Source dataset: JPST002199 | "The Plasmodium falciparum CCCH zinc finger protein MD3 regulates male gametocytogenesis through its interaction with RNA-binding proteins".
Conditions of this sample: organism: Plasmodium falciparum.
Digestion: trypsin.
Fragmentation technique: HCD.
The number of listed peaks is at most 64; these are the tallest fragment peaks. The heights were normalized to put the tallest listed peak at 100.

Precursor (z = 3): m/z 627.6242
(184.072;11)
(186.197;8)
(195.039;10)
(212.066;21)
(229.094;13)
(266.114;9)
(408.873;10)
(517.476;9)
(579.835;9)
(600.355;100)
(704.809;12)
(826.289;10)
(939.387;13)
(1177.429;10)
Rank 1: NNNLNDTHNEDPPMKK
Chance of being right: 0.60
Peak annotations: 600.36 -> y5 | 229.09 -> b2 | 704.81 -> y12-17^2+ | 212.07 -> b2-17